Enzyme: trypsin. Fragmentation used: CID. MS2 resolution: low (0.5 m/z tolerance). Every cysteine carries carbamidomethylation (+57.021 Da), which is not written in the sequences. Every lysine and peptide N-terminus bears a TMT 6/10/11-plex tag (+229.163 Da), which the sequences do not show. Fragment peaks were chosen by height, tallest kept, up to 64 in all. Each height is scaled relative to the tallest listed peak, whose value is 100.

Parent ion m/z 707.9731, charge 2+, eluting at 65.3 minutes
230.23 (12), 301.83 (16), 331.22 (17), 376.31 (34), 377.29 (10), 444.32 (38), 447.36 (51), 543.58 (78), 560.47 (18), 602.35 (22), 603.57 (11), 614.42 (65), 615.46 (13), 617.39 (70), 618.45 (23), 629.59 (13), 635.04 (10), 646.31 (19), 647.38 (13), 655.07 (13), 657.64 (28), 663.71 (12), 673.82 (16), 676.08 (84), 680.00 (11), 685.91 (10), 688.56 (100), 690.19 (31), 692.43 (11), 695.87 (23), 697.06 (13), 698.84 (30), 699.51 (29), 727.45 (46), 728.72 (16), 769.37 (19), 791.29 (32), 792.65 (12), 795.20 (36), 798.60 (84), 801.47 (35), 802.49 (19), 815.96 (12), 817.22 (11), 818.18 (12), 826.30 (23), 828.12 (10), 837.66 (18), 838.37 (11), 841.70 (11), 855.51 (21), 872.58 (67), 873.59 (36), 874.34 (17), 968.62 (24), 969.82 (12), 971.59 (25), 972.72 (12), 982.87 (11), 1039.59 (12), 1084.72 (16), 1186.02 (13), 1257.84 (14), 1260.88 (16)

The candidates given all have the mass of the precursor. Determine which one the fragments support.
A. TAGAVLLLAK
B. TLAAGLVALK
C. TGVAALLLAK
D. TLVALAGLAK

TLVALAGLAK, labeled D.

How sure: very high
Matched peaks:
- b(1), 331.22
- y(1), 376.31
- y(1) 13C, 377.29
- b(2), 444.32
- y(2), 447.36
- y(3), 560.47
- b(4), 614.42
- b(4) 13C, 615.46
- y(4), 617.39
- y(4) 13C, 618.45
- y(5), 688.56
- p-H2O++, 698.84
- b(5), 727.45
- b(6), 798.60
- y(6), 801.47
- y(6) 13C, 802.49
- b(7), 855.51
- y(7), 872.58
- y(7) 13C, 873.59
- b(8), 968.62
- y(8), 971.59
- y(8) 13C, 972.72
- b(9), 1039.59
- y(9), 1084.72